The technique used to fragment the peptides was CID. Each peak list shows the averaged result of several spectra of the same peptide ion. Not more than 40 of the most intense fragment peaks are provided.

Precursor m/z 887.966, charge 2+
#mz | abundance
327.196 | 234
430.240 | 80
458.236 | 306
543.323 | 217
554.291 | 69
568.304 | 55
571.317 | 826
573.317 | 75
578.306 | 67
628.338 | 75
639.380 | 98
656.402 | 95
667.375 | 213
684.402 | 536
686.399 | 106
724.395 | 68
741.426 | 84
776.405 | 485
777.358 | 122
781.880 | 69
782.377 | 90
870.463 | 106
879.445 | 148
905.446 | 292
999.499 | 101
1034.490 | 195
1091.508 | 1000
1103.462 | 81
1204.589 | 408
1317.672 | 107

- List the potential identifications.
  VLNMLIGEEPTGTTATK
Confidence in the match: 0.99

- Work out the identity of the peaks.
  327.196 b3
430.240 a4
458.236 b4
543.323 a5
554.291 b5-17
571.317 b5
578.306 y6
656.402 a6
667.375 b6-17
684.402 b6
724.395 b7-17
741.426 b7
776.405 y8
781.880 y15^2+
782.377 y15^2+ iso1
870.463 b8
879.445 parent-17^2+
905.446 y9
999.499 b9
1034.490 y10
1091.508 y11
1204.589 y12
1317.672 y13

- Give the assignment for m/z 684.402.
  mz=684.402; ion=b6; description=the first 6 residues (VLNMLI), charge 1+

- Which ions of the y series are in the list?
  y6, y8, y9, y10, y11, y12, y13 and y15.

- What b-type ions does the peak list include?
  b3, b4, b5, b6, b7, b8 and b9.